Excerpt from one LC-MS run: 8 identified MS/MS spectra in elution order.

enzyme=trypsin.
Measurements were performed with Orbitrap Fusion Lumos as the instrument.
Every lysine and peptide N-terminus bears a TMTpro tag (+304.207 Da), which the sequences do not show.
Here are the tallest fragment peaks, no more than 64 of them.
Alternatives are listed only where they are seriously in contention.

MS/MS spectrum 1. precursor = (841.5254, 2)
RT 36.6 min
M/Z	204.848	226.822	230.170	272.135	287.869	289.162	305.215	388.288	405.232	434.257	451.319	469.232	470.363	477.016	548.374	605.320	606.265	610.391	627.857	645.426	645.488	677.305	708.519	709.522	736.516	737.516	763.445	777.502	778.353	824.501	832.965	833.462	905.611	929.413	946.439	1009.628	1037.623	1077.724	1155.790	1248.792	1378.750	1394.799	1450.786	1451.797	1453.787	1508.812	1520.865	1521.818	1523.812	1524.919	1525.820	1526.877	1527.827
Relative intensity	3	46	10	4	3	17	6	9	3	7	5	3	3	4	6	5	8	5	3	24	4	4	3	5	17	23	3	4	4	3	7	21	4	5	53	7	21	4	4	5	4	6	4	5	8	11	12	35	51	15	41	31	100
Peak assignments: 451.319 (y1 +K) | 548.374 (y2 +P) | 645.426 (y3 +P) | 1077.724 (y4 +K) | 1248.792 (y6 +GN) | 434.257 (b1 +E) | 605.320 (b3 +GN) | 1037.623 (b4 +K) | 1009.628 (a4) | 305.215 (whole tag)
Top hit: EGNKPPK [90%]
Chemical formula: C57[13C]21H131N13[15N]6O20; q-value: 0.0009
Probable co-eluting peptide: KPATAGMENR, charge 2, m/z 841.98; its peaks: 289.162 (y2) | 606.265 (y5) | 677.305 (y6) | 778.353 (y7) | 905.611 (b3) | 946.439 (y9) | 1394.799 (b8)

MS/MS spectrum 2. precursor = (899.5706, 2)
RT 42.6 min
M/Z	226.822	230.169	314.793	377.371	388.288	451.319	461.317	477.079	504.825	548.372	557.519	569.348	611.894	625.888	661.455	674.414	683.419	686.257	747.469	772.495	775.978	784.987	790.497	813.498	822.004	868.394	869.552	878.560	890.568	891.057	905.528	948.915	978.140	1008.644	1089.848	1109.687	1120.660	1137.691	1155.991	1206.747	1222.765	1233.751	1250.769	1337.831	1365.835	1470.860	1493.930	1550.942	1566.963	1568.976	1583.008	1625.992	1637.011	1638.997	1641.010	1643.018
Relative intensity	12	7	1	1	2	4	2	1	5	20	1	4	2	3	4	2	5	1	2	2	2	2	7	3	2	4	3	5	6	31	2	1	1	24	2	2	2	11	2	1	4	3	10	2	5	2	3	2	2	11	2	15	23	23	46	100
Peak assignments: 451.319 (y1 +K) | 548.372 (y2 +P) | 661.455 (y3 +L) | 790.497 (y4 +E) | 905.528 (y5 +D) | 1337.831 (y6 +K) | 461.317 (b1 +R) | 1008.644 (b3 +KD) | 1137.691 (b4 +E) | 569.348 (b4^2+) | 1250.769 (b5 +L) | 625.888 (b5^2+) | 674.414 (b6^2+ +P) | 772.495 (y4-18) | 1120.660 (b4-17) | 1233.751 (b5-17) | 1109.687 (a4) | 890.568 (precursor-18^2+) | 891.057 (precursor-17^2+)
Top hit: RKDELPK [99%]
Chemical formula: C62[13C]21H143N15[15N]6O21; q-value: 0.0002

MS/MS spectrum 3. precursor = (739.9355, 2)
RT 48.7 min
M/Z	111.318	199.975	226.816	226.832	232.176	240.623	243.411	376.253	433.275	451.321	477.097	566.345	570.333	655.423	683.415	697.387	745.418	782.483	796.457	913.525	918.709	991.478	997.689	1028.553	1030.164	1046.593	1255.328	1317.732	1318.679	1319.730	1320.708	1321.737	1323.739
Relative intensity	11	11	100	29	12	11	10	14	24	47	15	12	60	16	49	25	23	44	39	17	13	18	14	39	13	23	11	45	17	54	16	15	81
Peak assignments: 451.321 (y1 +K) | 566.345 (y2 +D) | 697.387 (y3 +M) | 796.457 (y4 +V) | 1046.593 (y6 +HI) | 433.275 (b2 +GA) | 570.333 (b3 +H) | 683.415 (b4 +I) | 782.483 (b5 +V) | 913.525 (b6 +M) | 1028.553 (b7 +D) | 655.423 (a4)
Top hit: GAHIVMDK [99%]
Chemical formula: C53[13C]14H113N13[15N]4O17S; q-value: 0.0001

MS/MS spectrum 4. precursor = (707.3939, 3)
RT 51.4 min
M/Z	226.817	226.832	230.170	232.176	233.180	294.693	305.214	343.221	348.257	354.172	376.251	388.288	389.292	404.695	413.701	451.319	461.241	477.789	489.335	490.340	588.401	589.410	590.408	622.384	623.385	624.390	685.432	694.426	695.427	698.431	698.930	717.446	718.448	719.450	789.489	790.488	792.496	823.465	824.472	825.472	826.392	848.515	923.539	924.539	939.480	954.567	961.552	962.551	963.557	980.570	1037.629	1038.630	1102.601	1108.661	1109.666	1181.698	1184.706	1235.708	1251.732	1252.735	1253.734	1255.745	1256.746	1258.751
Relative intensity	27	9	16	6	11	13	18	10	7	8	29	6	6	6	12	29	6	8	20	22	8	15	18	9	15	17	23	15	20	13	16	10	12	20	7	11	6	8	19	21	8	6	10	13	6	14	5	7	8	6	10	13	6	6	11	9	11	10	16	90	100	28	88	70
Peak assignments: 451.319 (y1 +K) | 294.693 (y2^2+ +H) | 685.432 (y3 +P) | 343.221 (y3^2+) | 954.567 (y6 +PAT) | 477.789 (y6^2+) | 1181.698 (y9 +VGA) | 826.392 (b5) | 939.480 (b6 +L) | 1102.601 (b9-64) | 305.214 (whole tag)
Top hit: DGTM[+15.9949]TLVGAPATPHK [90%]
Chemical formula: C80[13C]14H156N20[15N]4O28S; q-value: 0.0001

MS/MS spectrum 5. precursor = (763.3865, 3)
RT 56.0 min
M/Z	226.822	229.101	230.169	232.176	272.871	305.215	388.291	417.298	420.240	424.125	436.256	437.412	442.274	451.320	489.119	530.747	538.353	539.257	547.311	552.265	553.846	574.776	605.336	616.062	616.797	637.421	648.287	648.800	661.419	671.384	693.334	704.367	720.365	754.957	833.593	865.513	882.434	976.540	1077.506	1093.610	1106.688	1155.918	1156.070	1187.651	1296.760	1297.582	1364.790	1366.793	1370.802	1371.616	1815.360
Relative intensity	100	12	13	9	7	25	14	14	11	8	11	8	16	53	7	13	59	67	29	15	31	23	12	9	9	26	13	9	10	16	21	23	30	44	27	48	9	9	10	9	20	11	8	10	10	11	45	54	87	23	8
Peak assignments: 451.320 (y1 +K) | 538.353 (y2 +S) | 637.421 (y3 +V) | 865.513 (y5 +PM) | 442.274 (b1 +H) | 605.336 (b2 +Y) | 720.365 (b3 +D) | 1077.506 (b6 +WNG) | 539.257 (b6^2+) | 574.776 (b7^2+ +A) | 976.540 (y6-17) | 530.747 (b6-17^2+) | 305.215 (whole tag)
Top hit: HYDWNGAM[+15.9949]QPMVSK [99%]
Chemical formula: C89[13C]14H156N22[15N]4O28S2; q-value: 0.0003

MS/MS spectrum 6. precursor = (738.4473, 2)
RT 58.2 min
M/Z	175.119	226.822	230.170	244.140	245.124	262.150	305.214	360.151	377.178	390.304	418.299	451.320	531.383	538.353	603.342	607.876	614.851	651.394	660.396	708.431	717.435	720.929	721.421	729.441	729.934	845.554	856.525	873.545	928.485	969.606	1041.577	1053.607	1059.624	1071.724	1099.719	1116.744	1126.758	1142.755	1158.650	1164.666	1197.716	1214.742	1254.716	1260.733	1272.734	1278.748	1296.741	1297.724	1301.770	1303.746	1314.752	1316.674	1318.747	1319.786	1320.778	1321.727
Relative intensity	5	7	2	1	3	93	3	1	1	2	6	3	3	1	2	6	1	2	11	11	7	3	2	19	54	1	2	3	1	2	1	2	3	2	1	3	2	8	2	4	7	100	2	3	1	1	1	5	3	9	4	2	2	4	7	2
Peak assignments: 175.119 (y1 +R) | 262.150 (y2 +S) | 377.178 (y3 +D) | 603.342 (y5 +II) | 418.299 (b1 +I) | 531.383 (b2 +I) | 873.545 (b5 +GRE) | 1099.719 (b7 +II) | 1214.742 (b8 +D) | 607.876 (b8^2+) | 1301.770 (b9 +S) | 651.394 (b9^2+) | 244.140 (y2-18) | 245.124 (y2-17) | 360.151 (y3-17) | 928.485 (y8-17) | 1041.577 (y9-17) | 856.525 (b5-17) | 969.606 (b6-17) | 1197.716 (b8-17) | 390.304 (a1) | 845.554 (a5) | 1071.724 (a7) | 729.441 (precursor-18^2+) | 729.934 (precursor-17^2+) | 305.214 (whole tag)
Top hit: IIGREIIDSR [99%]
Chemical formula: C58[13C]7H115N17[15N]2O19; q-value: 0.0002

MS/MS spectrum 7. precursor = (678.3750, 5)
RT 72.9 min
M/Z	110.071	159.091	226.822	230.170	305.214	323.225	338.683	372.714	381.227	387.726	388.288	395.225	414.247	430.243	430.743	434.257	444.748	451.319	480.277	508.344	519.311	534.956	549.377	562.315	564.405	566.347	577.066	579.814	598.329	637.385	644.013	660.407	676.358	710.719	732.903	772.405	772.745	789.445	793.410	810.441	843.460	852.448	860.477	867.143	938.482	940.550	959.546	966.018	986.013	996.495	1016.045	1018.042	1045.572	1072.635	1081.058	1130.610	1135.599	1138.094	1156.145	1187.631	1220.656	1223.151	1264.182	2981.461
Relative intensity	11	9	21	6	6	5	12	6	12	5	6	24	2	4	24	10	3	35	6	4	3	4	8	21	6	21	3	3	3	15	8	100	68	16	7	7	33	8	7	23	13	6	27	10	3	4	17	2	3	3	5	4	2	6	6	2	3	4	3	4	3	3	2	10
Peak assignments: 451.319 (y1 +K) | 566.347 (y2 +D) | 637.385 (y3 +A) | 387.726 (y4^2+ +H) | 444.748 (y5^2+ +N) | 1130.610 (y7 +EI) | 598.329 (y10^3+ +DKD) | 644.013 (y11^3+ +H) | 1016.045 (y12^2+ +T) | 710.719 (y13^3+ +V) | 772.745 (y14^3+ +W) | 810.441 (y15^3+ +L) | 843.460 (y16^3+ +V) | 867.143 (y17^3+ +A) | 434.257 (b1 +E) | 562.315 (b2 +Q) | 676.358 (b3 +N) | 789.445 (b4 +I) | 860.477 (b5 +A) | 959.546 (b6 +V) | 1072.635 (b7 +L) | 110.071 (immonium H) | 159.091 (immonium W) | 305.214 (whole tag)
Top hit: EQNIAVLWVTHDKDEINHADK [99%]
Chemical formula: C132[13C]21H242N34[15N]6O45; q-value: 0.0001

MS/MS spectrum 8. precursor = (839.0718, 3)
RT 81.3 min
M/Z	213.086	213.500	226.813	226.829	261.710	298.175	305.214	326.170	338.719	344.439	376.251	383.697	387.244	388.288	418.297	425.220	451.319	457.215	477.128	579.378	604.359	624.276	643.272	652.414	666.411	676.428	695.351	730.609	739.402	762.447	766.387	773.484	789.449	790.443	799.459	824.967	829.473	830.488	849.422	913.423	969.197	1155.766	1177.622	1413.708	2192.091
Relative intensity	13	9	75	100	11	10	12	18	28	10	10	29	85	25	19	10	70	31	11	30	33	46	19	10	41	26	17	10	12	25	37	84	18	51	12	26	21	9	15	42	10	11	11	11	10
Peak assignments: 451.319 (y1 +K) | 579.378 (y2 +Q) | 666.411 (y3 +S) | 829.473 (y4 +Y) | 695.351 (b3 +GM[+15.9949]W) | 766.387 (b4 +A) | 913.423 (b5 +M[+15.9949]) | 849.422 (b5-64) | 326.170 (internal PDL) | 457.215 (internal PDLM) | 643.272 (internal PDLMAD) | 305.214 (whole tag)
Top hit: GM[+15.9949]WAM[+15.9949]PDLMADMYSQK [90%]
Chemical formula: C97[13C]14H173N21[15N]4O32S4; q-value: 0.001